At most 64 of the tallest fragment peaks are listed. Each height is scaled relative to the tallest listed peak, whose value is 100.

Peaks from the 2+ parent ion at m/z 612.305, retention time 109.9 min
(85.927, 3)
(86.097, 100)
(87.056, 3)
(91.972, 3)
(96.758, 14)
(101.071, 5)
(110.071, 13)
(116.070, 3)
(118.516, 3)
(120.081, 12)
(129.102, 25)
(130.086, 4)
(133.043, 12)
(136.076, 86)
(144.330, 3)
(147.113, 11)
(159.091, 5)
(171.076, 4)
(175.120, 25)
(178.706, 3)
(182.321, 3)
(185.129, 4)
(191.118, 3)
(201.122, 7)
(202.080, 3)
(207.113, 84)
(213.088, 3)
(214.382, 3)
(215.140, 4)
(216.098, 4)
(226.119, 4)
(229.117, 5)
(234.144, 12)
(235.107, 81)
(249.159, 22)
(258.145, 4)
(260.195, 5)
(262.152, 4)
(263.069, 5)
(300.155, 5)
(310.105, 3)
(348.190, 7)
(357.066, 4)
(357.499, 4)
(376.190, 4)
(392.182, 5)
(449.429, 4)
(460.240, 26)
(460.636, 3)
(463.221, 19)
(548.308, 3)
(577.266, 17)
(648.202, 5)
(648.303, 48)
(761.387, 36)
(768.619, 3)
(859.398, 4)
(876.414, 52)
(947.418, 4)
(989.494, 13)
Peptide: AYIDIANSNSR (prob. 0.99)
Formula: C51H82N16O19
Explained intensity: 71%
Bond coverage: 9 of 10
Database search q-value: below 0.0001
Interpreted peaks:
(85.927, 3) = n/a
(86.097, 100) = immonium L/I
(87.056, 3) = immonium N
(91.972, 3) = n/a
(96.758, 14) = n/a
(101.071, 5) = n/a
(110.071, 13) = n/a
(116.070, 3) = n/a
(118.516, 3) = n/a
(120.081, 12) = n/a
(129.102, 25) = n/a
(130.086, 4) = n/a
(133.043, 12) = n/a
(136.076, 86) = immonium Y
(144.330, 3) = n/a
(147.113, 11) = n/a
(159.091, 5) = n/a
(171.076, 4) = n/a
(175.120, 25) = y1
(178.706, 3) = n/a
(182.321, 3) = n/a
(185.129, 4) = internal-IA
(191.118, 3) = n/a
(201.122, 7) = internal-ID-CO
(202.080, 3) = internal-NS
(207.113, 84) = a2
(213.088, 3) = n/a
(214.382, 3) = n/a
(215.140, 4) = n/a
(216.098, 4) = n/a
(226.119, 4) = n/a
(229.117, 5) = internal-ID
(234.144, 12) = n/a
(235.107, 81) = b2
(249.159, 22) = n/a
(258.145, 4) = n/a
(260.195, 5) = n/a
(262.152, 4) = y2
(263.069, 5) = n/a
(300.155, 5) = internal-DIA
(310.105, 3) = n/a
(348.190, 7) = b3
(357.066, 4) = n/a
(357.499, 4) = n/a
(376.190, 4) = y3
(392.182, 5) = internal-YID
(449.429, 4) = n/a
(460.240, 26) = n/a
(460.636, 3) = n/a
(463.221, 19) = b4
(548.308, 3) = n/a
(577.266, 17) = y5
(648.202, 5) = n/a
(648.303, 48) = y6
(761.387, 36) = b7
(768.619, 3) = n/a
(859.398, 4) = y8-NH3
(876.414, 52) = y8
(947.418, 4) = n/a
(989.494, 13) = y9

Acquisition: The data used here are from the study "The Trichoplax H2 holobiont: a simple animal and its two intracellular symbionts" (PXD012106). Species sampled: Trichoplax sp. H2. Sample conditions: material: whole animals. The sample was digested using trypsin. The mass spectrometer used was Q Exactive, with HCD as the fragmentation method.